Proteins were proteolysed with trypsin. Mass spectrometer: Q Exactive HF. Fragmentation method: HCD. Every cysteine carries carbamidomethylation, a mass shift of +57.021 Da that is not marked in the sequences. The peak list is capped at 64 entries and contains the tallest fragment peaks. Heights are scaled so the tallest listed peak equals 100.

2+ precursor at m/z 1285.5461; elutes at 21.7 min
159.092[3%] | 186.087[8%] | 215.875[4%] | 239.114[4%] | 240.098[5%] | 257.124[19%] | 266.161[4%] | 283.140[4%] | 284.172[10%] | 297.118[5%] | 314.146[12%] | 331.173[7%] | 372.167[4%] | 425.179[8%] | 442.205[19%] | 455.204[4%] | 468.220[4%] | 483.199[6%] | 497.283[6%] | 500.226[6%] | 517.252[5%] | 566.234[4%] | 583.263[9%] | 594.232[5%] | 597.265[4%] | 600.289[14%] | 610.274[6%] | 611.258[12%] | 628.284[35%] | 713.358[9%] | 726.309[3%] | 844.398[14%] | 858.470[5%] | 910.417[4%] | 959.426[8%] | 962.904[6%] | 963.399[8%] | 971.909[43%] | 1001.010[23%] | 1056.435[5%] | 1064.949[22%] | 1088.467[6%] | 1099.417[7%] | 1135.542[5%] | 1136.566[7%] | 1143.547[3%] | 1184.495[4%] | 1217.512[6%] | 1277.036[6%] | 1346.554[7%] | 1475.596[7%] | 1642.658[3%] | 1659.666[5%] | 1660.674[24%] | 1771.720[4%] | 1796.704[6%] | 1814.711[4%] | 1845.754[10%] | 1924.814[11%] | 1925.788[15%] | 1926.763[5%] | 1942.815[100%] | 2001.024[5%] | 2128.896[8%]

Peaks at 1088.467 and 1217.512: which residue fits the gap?
It works out to 129.045, which fits glutamate (E) (residue mass 129.043).

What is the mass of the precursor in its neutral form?
2569.078 Da [(m/z − 1.00728) × 2].

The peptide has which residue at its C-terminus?
Lysine, symbol K.

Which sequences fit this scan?
GQQQWPGQGQEEEEDMSENVHK (0.99)

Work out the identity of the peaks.
y2 = 284.172; y4 = 497.283; y6 = 713.358; y7 = 844.398; y8 = 959.426; y9 = 1088.467; y10 = 1217.512; y11 = 1346.554; y12 = 1475.596; y14 = 1660.674; y16 = 1845.754; y17 = 1942.815; y17++ = 971.909; y18 = 2128.896; y18++ = 1064.949; b2 = 186.087; b3 = 314.146; b4 = 442.205; b5 = 628.284; b8 = 910.417; y2-H2O = 266.161; y14-H2O = 1642.658; y15-NH3 = 1771.720; y17-H2O = 1924.814; y17-NH3 = 1925.788; y17-H2O++ = 962.904; y17-NH3++ = 963.399; y18-NH3++ = 1056.435; y20-NH3++ = 1184.495; b3-NH3 = 297.118; b4-NH3 = 425.179; b5-H2O = 610.274; b5-NH3 = 611.258; b17-H2O = 1926.763; a5 = 600.289; prec-NH3++ = 1277.036; internal QQ = 257.124; internal PGQ = 283.140; internal PGQGQ = 468.220; internal PGQGQE = 597.265; immonium W = 159.092

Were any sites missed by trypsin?
No site was missed.